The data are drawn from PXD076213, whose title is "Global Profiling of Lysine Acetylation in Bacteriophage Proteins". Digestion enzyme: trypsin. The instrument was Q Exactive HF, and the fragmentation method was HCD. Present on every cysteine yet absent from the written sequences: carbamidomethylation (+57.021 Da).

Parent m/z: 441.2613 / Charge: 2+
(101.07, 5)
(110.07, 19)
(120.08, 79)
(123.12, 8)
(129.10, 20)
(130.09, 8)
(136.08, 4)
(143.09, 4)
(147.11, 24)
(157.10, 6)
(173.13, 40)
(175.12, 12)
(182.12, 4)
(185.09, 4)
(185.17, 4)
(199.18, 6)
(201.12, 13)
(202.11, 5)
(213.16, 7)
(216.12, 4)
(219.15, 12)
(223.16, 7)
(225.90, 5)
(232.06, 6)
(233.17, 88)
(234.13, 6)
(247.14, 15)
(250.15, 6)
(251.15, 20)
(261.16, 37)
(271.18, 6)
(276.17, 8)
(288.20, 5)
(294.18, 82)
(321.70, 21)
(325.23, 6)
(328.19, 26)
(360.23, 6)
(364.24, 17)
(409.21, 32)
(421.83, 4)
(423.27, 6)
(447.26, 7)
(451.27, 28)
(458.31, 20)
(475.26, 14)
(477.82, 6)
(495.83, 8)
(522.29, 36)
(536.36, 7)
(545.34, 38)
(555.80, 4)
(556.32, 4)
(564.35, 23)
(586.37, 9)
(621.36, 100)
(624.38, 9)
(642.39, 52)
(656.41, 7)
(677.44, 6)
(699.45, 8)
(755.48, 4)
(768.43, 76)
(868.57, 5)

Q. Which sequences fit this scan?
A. IFVLDFK
Assignment confidence: 99%

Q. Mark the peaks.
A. [(621.36, "y5"), (233.17, "a2"), (294.18, "y2"), (120.08, "immonium F"), (768.43, "y6"), (261.16, "b2"), (522.29, "y4"), (409.21, "y3"), (328.19, "internal VLD"), (147.11, "y1"), (129.10, "y1-H2O"), (247.14, "internal FV"), (475.26, "internal FVLD"), (219.15, "internal FV-CO"), (276.17, "y2-H2O"), (130.09, "y1-NH3"), (213.16, "internal VL"), (360.23, "b3"), (185.17, "internal VL-CO")]
Likely interfering peptide: TVLHLIPSGILR, charge 3, m/z 440.28; its peaks: y1 175.12, b2 201.12, y2 288.20, b4 451.27, y4 458.31, y5 545.34, b5 564.35, y6 642.39, b6 677.44, y7 755.48